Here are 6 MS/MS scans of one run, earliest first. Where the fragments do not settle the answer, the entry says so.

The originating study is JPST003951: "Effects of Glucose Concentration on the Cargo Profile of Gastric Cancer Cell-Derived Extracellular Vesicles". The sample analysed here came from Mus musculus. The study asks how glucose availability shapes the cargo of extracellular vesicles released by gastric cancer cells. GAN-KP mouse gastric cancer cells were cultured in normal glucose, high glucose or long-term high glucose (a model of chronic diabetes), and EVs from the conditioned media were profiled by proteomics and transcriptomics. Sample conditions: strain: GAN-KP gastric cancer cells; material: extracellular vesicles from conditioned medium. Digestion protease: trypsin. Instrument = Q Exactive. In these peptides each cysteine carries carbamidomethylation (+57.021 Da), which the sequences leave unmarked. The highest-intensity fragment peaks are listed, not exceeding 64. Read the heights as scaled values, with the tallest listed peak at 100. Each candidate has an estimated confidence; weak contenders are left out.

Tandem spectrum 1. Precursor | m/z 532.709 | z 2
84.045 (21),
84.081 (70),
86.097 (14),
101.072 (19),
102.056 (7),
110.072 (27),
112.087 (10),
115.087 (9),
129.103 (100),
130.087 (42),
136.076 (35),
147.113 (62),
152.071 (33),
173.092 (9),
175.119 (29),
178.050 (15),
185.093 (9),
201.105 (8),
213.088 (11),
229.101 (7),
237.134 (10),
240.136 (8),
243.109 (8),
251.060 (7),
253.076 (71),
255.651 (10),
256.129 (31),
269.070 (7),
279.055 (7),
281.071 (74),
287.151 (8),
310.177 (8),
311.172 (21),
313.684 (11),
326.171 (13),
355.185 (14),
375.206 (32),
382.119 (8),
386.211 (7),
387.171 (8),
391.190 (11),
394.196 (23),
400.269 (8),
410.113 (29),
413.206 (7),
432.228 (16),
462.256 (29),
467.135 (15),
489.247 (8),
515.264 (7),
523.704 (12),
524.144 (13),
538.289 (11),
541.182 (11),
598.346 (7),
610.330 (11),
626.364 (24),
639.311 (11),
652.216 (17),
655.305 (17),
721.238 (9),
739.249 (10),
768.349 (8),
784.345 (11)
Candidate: unknown

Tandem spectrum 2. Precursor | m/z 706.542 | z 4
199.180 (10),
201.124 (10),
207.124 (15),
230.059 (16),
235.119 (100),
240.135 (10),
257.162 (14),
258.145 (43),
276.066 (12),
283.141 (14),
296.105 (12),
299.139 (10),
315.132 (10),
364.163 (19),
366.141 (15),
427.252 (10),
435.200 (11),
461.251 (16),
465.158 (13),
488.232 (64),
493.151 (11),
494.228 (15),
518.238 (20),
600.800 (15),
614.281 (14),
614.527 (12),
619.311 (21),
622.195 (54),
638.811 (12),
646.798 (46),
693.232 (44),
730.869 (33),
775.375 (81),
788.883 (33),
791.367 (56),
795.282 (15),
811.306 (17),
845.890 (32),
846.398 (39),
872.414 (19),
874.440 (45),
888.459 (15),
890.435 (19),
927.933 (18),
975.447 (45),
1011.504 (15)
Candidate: unassigned

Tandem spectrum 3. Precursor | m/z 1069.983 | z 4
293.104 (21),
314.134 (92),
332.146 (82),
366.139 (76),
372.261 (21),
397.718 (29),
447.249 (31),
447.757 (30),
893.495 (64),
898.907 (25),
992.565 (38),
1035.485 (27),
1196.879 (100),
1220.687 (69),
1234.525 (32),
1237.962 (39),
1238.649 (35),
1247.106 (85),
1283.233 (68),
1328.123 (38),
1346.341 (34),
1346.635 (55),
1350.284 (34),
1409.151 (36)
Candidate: unidentified

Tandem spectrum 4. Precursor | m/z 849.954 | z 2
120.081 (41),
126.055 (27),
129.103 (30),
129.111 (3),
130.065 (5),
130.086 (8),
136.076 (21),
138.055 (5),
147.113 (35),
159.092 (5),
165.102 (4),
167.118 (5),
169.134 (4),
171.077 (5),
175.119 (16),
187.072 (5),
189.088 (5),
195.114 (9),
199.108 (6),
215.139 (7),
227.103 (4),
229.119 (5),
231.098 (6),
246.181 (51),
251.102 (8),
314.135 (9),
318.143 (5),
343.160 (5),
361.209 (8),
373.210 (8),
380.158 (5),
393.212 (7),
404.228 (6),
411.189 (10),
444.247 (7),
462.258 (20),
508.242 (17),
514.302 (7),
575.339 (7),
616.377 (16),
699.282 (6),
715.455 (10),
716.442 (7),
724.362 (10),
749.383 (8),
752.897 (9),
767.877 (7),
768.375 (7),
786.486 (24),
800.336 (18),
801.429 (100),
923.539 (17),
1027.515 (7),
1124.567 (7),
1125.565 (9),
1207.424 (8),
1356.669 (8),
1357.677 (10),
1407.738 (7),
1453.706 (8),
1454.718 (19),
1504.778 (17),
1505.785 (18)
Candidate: none found

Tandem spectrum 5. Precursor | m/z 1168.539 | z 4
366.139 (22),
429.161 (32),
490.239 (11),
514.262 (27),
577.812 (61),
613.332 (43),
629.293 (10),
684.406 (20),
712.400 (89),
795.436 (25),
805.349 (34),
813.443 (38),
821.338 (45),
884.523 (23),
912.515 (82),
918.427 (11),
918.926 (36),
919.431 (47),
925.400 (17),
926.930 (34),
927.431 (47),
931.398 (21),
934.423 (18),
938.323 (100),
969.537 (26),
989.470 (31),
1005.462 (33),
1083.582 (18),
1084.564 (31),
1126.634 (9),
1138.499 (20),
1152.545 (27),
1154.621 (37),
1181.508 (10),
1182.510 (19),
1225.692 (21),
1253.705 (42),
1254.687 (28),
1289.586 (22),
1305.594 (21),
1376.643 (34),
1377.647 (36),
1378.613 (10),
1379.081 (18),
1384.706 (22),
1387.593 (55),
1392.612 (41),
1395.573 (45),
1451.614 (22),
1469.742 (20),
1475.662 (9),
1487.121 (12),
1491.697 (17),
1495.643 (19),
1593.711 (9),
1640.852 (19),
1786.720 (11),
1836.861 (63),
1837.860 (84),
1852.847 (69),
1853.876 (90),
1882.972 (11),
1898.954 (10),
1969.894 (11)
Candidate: none found

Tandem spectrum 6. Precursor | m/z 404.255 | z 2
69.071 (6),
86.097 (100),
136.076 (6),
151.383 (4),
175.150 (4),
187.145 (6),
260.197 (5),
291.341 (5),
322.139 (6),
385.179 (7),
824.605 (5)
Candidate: unassigned